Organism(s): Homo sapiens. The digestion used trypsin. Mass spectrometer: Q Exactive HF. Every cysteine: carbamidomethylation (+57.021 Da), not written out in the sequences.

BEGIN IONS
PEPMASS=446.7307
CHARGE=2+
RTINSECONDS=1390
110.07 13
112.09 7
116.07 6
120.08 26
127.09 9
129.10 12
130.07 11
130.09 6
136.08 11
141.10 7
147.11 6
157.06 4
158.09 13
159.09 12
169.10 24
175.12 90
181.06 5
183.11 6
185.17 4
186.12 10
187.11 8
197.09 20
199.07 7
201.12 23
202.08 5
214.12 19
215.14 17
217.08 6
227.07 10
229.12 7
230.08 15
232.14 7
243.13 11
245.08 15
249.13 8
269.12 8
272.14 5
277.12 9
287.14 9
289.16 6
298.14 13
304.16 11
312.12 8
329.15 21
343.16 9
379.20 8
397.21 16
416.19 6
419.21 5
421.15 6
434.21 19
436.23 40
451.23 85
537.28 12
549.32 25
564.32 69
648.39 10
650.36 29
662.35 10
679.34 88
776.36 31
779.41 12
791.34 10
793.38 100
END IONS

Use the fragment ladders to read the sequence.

In neutral form, the 2+ precursor at m/z 446.7307 has a mass of 891.447 Da.

y series (read from the C-terminus; start 19.018, water plus a proton):
y1 175.12: +156.10 = R
y2 289.16: +114.04 = N
y3 436.23: +147.07 = F
y4 549.32: +113.09 = L/I
y5 648.39: +99.07 = V
What is left from the last y ion to MH+: 244.06 = a gap that may be D + E (this step gives no order)

The steps fix [244.06]VLFNR, where a mass stands for residues that they leave open. Mass does not tell L from I, so L stands for either.

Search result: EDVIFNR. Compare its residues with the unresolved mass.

244.06 = ED (calculated 244.070)
The peptide's calculated mass is 891.445 Da.

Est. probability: 0.98
Matched peaks: {"112.09": "imm. R-NH3", "120.08": "imm. F", "158.09": "y1-NH3", "175.12": "y1", "217.08": "a2", "227.07": "b2-H2O", "245.08": "b2", "272.14": "y2-NH3", "289.16": "y2", "419.21": "y3-NH3", "436.23": "y3", "549.32": "y4", "648.39": "y5"}